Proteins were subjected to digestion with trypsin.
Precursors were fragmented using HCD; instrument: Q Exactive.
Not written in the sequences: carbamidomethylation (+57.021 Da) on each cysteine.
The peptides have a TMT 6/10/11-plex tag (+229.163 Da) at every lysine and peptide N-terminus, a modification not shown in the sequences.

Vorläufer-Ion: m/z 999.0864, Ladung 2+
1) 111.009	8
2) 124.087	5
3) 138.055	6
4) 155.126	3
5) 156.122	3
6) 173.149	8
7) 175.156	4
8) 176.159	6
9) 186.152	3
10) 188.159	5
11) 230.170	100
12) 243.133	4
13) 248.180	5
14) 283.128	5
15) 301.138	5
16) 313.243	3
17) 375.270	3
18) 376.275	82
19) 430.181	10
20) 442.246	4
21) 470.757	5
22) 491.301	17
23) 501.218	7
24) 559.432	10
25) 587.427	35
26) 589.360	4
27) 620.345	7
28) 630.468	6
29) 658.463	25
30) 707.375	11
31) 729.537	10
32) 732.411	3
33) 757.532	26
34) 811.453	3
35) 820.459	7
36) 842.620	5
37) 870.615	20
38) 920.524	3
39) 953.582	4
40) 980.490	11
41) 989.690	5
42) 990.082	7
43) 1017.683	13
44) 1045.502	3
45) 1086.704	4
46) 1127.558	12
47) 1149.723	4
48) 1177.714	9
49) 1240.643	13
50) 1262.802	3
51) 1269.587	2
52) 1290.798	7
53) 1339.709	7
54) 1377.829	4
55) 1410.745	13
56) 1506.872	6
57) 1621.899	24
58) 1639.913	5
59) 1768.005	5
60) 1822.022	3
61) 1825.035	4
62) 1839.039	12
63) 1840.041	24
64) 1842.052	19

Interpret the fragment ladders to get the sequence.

Given a precursor m/z of 999.0864 and a charge of 2+, the neutral mass equals 1996.158 Da.

y series, read from the C-terminus, starting from water plus a proton (19.018):
y1 376.275: +357.257 = K(+229.16)
y2 491.301: +115.026 = D
y3 620.345: +129.044 = E
y4 707.375: +87.030 = S
y5 820.459: +113.084 = L/I
y6 980.490: +160.031 = C(+57.02)
y7 1127.558: +147.068 = F
y8 1240.643: +113.085 = L/I
y9 1339.709: +99.066 = V
y10 1410.745: +71.036 = A
The whole peptide (MH+) lies 586.42 above the last y ion, matching K(+229.16) with the terminal +229.16

b ladder as read from the N-terminus, with a proton (1.007) as the base:
b1 587.427: +586.420 = K(+229.16) with the terminal +229.16
b2 658.463: +71.036 = A
b3 757.532: +99.069 = V
b4 870.615: +113.083 = L/I
b5 1017.683: +147.068 = F
b6 1177.714: +160.031 = C(+57.02)
b7 1290.798: +113.084 = L/I
b8 1377.829: +87.031 = S
b9 1506.872: +129.043 = E
b10 1621.899: +115.027 = D
Last b -> MH+ - H2O (whole peptide): 357.26 = K(+229.16)

Match = KAVLFCLSEDK, mass (calc.) = 1996.164 Da. Caveat: nothing in these steps tells L from I.

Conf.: 99%
Fragment assignments: {"230.170": "tag ion", "376.275": "y1", "491.301": "y2", "559.432": "a1", "587.427": "b1", "589.360": "b6++", "620.345": "y3", "630.468": "a2", "658.463": "b2", "707.375": "y4", "729.537": "a3", "757.532": "b3", "811.453": "b10++", "820.459": "y5", "842.620": "a4", "870.615": "b4", "980.490": "y6", "989.690": "a5", "990.082": "p-H2O++", "1017.683": "b5", "1127.558": "y7", "1149.723": "a6", "1177.714": "b6", "1240.643": "y8", "1262.802": "a7", "1290.798": "b7", "1339.709": "y9", "1377.829": "b8", "1410.745": "y10", "1506.872": "b9", "1621.899": "b10"}